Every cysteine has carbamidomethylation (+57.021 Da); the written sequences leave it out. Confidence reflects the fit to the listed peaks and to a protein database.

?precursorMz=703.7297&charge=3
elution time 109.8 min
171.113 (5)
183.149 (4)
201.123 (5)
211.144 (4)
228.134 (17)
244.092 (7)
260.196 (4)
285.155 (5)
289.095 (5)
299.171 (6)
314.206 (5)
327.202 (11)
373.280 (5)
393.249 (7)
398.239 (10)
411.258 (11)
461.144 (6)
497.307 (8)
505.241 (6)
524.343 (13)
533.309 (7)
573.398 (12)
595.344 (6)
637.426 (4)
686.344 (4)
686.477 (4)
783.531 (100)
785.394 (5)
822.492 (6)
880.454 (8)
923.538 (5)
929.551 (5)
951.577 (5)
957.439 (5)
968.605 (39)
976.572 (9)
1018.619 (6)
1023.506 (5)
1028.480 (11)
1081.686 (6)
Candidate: LNVAVCGAN[+0.9840]GAIGQPLSLLLK
P(correct): 95%
Elemental formula: C93H161N25O28S; Precursor mass error: +0.4 ppm; Explained intensity: 80%; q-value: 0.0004; From protein: Malate dehydrogenase (g.33273, A0A1B6GA36); Protein positions: 38-58; Precursor neutral mass: 2108.167 Da; Order not shown by the fragments: L1-N2, C6-A8, N9-G10, G13-Q14, S17-L18, L20-K21
Assigned peaks:
171.113 (5) <int VA>
183.149 (4) <int PL-CO>
201.123 (5) <int LS>
211.144 (4) <int PL>
228.134 (17) <b2>
244.092 (7) <int GAN[+0.9840]>
260.196 (4) <y2>
285.155 (5) <int NVA>
289.095 (5) <int CGA>
299.171 (6) <int IGQ>
314.206 (5) <int LSL>
327.202 (11) <b3>
373.280 (5) <y3>
393.249 (7) <?>
398.239 (10) <b4>
411.258 (11) <int PLSL>
461.144 (6) <?>
497.307 (8) <b5>
505.241 (6) <?>
524.343 (13) <int PLSLL>
533.309 (7) <?>
573.398 (12) <y5>
595.344 (6) <?>
637.426 (4) <int PLSLLL>
686.344 (4) <?>
686.477 (4) <y6>
783.531 (100) <y7>
785.394 (5) <b8>
822.492 (6) <?>
880.454 (8) <?>
923.538 (5) <?>
929.551 (5) <?>
951.577 (5) <y9-NH3>
957.439 (5) <b10>
968.605 (39) <y9>
976.572 (9) <?>
1018.619 (6) <?>
1023.506 (5) <?>
1028.480 (11) <b11>
1081.686 (6) <y10>

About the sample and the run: Experimental condition: organism: Cuerna striata; material: spermatostyles (pooled from several males); extract: SDS-PAGE gel slice, in-gel tryptic digest; fraction: gel slice 4. Protein cleavage by trypsin. Analysis was carried out on Orbitrap Fusion Lumos.